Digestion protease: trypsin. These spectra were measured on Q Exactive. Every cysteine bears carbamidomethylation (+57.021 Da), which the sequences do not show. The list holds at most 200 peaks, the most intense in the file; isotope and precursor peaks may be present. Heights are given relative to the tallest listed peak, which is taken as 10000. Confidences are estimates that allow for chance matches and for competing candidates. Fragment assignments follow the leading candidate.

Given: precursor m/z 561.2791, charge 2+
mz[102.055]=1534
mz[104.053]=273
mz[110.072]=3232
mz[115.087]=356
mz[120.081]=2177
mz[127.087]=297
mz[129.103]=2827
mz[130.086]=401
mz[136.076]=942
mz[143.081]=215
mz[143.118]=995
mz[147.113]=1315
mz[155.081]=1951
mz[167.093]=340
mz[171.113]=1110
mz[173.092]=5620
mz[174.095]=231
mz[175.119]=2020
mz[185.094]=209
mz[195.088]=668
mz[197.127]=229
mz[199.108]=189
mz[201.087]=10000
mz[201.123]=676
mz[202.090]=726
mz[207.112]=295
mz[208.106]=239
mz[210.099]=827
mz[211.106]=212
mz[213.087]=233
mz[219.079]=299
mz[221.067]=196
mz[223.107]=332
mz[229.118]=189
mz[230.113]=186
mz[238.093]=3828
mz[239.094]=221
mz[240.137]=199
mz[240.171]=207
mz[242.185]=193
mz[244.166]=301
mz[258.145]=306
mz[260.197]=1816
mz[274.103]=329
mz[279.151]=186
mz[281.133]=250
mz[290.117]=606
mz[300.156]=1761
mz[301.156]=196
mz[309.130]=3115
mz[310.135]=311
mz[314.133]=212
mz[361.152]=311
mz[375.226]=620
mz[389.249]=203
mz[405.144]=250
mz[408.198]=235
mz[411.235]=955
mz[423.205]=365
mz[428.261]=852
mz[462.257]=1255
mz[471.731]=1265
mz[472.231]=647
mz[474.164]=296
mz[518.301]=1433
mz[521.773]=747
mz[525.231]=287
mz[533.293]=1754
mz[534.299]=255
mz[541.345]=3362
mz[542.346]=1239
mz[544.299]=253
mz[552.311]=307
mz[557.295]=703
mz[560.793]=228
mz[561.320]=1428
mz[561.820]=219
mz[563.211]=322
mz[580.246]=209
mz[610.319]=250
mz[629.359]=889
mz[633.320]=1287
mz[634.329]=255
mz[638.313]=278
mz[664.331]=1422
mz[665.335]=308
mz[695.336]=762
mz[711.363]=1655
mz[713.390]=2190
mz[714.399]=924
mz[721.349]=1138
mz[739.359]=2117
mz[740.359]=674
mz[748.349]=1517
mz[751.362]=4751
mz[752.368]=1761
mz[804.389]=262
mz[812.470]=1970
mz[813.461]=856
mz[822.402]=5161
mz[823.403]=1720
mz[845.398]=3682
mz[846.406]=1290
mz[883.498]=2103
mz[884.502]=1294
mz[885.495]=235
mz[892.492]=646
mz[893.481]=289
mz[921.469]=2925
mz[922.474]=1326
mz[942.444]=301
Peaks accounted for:
imm. E: 102.055
imm. M: 104.053
y1-H2O: 129.103
y1-NH3: 130.086
y1: 147.113
a2: 173.092
a2 13C: 174.095
b2: 201.087
b2 13C: 202.090
y2-H2O: 242.185
y5-H2O++: 258.145
y2: 260.197
int ASD: 274.103
int ASM: 290.117
b3: 300.156
int ASMA: 361.152
y3: 375.226
int MASD: 405.144
y4: 462.257
y5: 533.293
y5 13C: 534.299
y6: 664.331
y6 13C: 665.335
y7: 751.362
y7 13C: 752.368
y8-H2O: 804.389
y8: 822.402
y8 13C: 823.403
y9: 921.469
y9 13C: 922.474
Best candidate: AEVASMASDLK (confident, 99%)
Mods: none | Error: +0.2 ppm | Backbone bonds with an ion: 9 of 10 | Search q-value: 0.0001 | Observed mass: 1120.544 Da